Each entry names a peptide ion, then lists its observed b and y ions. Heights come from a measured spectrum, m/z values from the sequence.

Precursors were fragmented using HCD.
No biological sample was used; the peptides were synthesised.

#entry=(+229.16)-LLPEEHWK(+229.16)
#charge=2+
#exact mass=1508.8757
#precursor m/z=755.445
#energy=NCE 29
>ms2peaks
Ion at 343.25, int. 430 (b1); Ion at 376.28, int. 220 (y1); Ion at 456.34, int. 849 (b2); Ion at 527.78, int. 100 (y6^2); Ion at 562.36, int. 250 (y2); Ion at 584.32, int. 120 (y7^2); Ion at 682.43, int. 50 (b4); Ion at 699.41, int. 220 (y3); Ion at 811.48, int. 170 (b5); Ion at 828.46, int. 110 (y4);
Ion at 948.54, int. 180 (b6); Ion at 1054.55, int. 999 (y6); Ion at 1167.64, int. 220 (y7)

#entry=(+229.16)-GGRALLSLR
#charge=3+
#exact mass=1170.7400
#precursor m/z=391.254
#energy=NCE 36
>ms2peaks
Ion at 175.12, int. 999 (y1); Ion at 244.66, int. 10 (y4^2); Ion at 250.66, int. 470 (b3^2); Ion at 286.18, int. 80 (b4^2); Ion at 287.19, int. 60 (b1); Ion at 288.20, int. 110 (y2); Ion at 342.72, int. 200 (b5^2); Ion at 344.21, int. 160 (b2); Ion at 375.24, int. 649 (y3); Ion at 399.26, int. 250 (b6^2);
Ion at 414.77, int. 10 (y7^2); Ion at 442.78, int. 559 (b7^2); Ion at 443.29, int. 270 (y8^2); Ion at 488.32, int. 769 (y4); Ion at 500.31, int. 100 (b3); Ion at 601.40, int. 320 (y5); Ion at 672.44, int. 360 (y6); Ion at 684.44, int. 30 (b5); Ion at 797.52, int. 20 (b6); Ion at 884.55, int. 50 (b7);
Ion at 885.56, int. 20 (y8)

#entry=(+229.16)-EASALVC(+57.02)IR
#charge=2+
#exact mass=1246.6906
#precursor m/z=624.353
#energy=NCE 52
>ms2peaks
Ion at 175.12, int. 909 (y1); Ion at 274.15, int. 10 (y4^2); Ion at 288.20, int. 170 (y2); Ion at 359.21, int. 470 (b1); Ion at 430.25, int. 300 (b2); Ion at 448.23, int. 90 (y3); Ion at 517.28, int. 809 (b3); Ion at 547.30, int. 50 (y4); Ion at 588.32, int. 999 (b4); Ion at 660.39, int. 40 (y5);
Ion at 701.40, int. 390 (b5); Ion at 800.47, int. 50 (b6); Ion at 818.46, int. 20 (y7); Ion at 889.49, int. 40 (y8)

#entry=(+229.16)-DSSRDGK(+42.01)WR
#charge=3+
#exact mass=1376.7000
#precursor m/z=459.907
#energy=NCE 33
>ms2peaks
Ion at 175.12, int. 859 (y1); Ion at 338.18, int. 320 (b4^2); Ion at 361.20, int. 450 (y2); Ion at 395.70, int. 539 (b5^2); Ion at 432.23, int. 220 (b2); Ion at 509.26, int. 450 (b7^2); Ion at 517.26, int. 999 (y8^2); Ion at 519.26, int. 260 (b3); Ion at 588.33, int. 859 (y4); Ion at 602.30, int. 340 (b8^2);
Ion at 703.35, int. 410 (y5); Ion at 847.41, int. 200 (b6)

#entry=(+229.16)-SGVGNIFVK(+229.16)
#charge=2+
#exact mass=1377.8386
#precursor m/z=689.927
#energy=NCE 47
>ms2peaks
Ion at 317.20, int. 310 (b1); Ion at 374.22, int. 500 (b2); Ion at 376.28, int. 420 (y1); Ion at 473.29, int. 280 (b3); Ion at 475.34, int. 190 (y2); Ion at 530.31, int. 300 (b4); Ion at 622.41, int. 160 (y3); Ion at 644.36, int. 999 (b5); Ion at 735.50, int. 40 (y4); Ion at 757.44, int. 210 (b6);
Ion at 849.54, int. 10 (y5); Ion at 904.51, int. 90 (b7); Ion at 906.56, int. 20 (y6)

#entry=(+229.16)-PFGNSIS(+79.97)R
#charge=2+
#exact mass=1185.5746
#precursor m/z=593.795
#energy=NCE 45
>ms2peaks
Ion at 175.12, int. 999 (y1); Ion at 474.29, int. 450 (b2); Ion at 531.31, int. 490 (b3); Ion at 645.36, int. 999 (b4); Ion at 732.39, int. 589 (b5)

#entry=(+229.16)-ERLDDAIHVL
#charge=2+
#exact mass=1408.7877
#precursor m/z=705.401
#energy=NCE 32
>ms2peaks
Ion at 231.17, int. 20 (y2); Ion at 368.23, int. 100 (y3); Ion at 429.73, int. 40 (b5^2); Ion at 465.25, int. 50 (b6^2); Ion at 521.79, int. 130 (b7^2); Ion at 552.35, int. 20 (y5); Ion at 590.32, int. 999 (b8^2); Ion at 639.85, int. 280 (b9^2); Ion at 667.38, int. 10 (y6); Ion at 743.42, int. 40 (b4);
Ion at 858.45, int. 80 (b5); Ion at 929.49, int. 50 (b6); Ion at 1042.57, int. 180 (b7); Ion at 1179.63, int. 20 (b8)

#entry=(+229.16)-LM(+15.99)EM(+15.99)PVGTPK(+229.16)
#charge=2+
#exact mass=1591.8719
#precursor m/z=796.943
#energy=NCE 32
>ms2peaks
Ion at 343.25, int. 310 (b1); Ion at 376.28, int. 90 (y1); Ion at 414.26, int. 10 (y6^2); Ion at 473.33, int. 999 (y2); Ion at 490.29, int. 90 (b2); Ion at 574.38, int. 90 (y3); Ion at 619.33, int. 190 (b3); Ion at 631.40, int. 310 (y4); Ion at 766.37, int. 110 (b4); Ion at 827.52, int. 529 (y6);
Ion at 962.49, int. 30 (b6); Ion at 974.55, int. 60 (y7); Ion at 1019.51, int. 20 (b7); Ion at 1103.60, int. 30 (y8); Ion at 1120.56, int. 70 (b8); Ion at 1250.63, int. 30 (y9)

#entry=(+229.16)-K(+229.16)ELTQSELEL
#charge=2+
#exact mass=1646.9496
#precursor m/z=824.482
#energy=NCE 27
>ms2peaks
Ion at 261.14, int. 20 (y2); Ion at 374.23, int. 10 (y3); Ion at 529.83, int. 70 (b5^2); Ion at 573.35, int. 60 (b6^2); Ion at 587.43, int. 10 (b1); Ion at 637.87, int. 440 (b7^2); Ion at 694.41, int. 619 (b8^2); Ion at 716.47, int. 20 (b2); Ion at 758.93, int. 999 (b9^2); Ion at 829.55, int. 20 (b3);
Ion at 930.60, int. 10 (b4); Ion at 1058.66, int. 20 (b5); Ion at 1274.74, int. 30 (b7); Ion at 1387.82, int. 20 (b8)

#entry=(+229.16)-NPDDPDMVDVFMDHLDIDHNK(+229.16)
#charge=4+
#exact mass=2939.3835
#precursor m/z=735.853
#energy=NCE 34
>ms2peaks
Ion at 314.19, int. 140 (y3^2); Ion at 344.21, int. 220 (b1); Ion at 371.71, int. 40 (y4^2); Ion at 376.28, int. 150 (y1); Ion at 407.56, int. 40 (y8^3); Ion at 428.25, int. 60 (y5^2); Ion at 445.90, int. 20 (y9^3); Ion at 485.76, int. 40 (y6^2); Ion at 489.58, int. 40 (y10^3); Ion at 490.32, int. 240 (y2);
Ion at 538.60, int. 120 (y11^3); Ion at 542.30, int. 80 (y7^2); Ion at 556.29, int. 180 (b3); Ion at 571.63, int. 80 (y12^3); Ion at 609.97, int. 70 (y13^3); Ion at 610.83, int. 400 (y8^2); Ion at 627.38, int. 250 (y3); Ion at 642.99, int. 60 (y14^3); Ion at 668.35, int. 340 (y9^2); Ion at 671.32, int. 929 (b4);
Ion at 686.67, int. 20 (y15^3); Ion at 733.87, int. 390 (y10^2); Ion at 742.40, int. 160 (y4); Ion at 757.36, int. 30 (y17^3); Ion at 768.37, int. 10 (b5); Ion at 807.40, int. 709 (y11^2); Ion at 855.49, int. 80 (y5); Ion at 856.93, int. 250 (y12^2); Ion at 866.40, int. 20 (y20^3); Ion at 883.40, int. 999 (b6);
Ion at 914.45, int. 619 (y13^2); Ion at 929.40, int. 10 (b14^2); Ion at 963.98, int. 160 (y14^2); Ion at 970.52, int. 150 (y6); Ion at 1014.44, int. 350 (b7); Ion at 1029.50, int. 50 (y15^2); Ion at 1043.46, int. 20 (b16^2); Ion at 1083.60, int. 80 (y7); Ion at 1087.02, int. 30 (y16^2); Ion at 1113.51, int. 30 (b8);
Ion at 1157.51, int. 30 (b18^2); Ion at 1220.66, int. 20 (y8); Ion at 1228.54, int. 140 (b9); Ion at 1327.60, int. 30 (b10); Ion at 1335.69, int. 20 (y9)

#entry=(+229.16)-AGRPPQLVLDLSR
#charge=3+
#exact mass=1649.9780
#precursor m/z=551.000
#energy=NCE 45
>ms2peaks
Ion at 175.12, int. 999 (y1); Ion at 257.67, int. 40 (b3^2); Ion at 262.15, int. 122 (y2); Ion at 301.21, int. 216 (b1); Ion at 354.72, int. 135 (b5^2); Ion at 375.24, int. 999 (y3); Ion at 418.75, int. 216 (b6^2); Ion at 475.29, int. 283 (b7^2); Ion at 490.26, int. 149 (y4); Ion at 514.33, int. 67 (b3);
Ion at 520.81, int. 40 (y9^2); Ion at 524.83, int. 283 (b8^2); Ion at 569.33, int. 95 (y10^2); Ion at 581.37, int. 122 (b9^2); Ion at 603.35, int. 243 (y5); Ion at 638.88, int. 770 (b10^2); Ion at 695.42, int. 13 (b11^2); Ion at 702.41, int. 270 (y6); Ion at 708.44, int. 40 (b5); Ion at 738.94, int. 27 (b12^2);
Ion at 815.50, int. 230 (y7); Ion at 836.49, int. 27 (b6); Ion at 943.56, int. 162 (y8); Ion at 949.58, int. 40 (b7); Ion at 1040.61, int. 175 (y9); Ion at 1048.65, int. 81 (b8); Ion at 1137.66, int. 297 (y10); Ion at 1276.76, int. 54 (b10)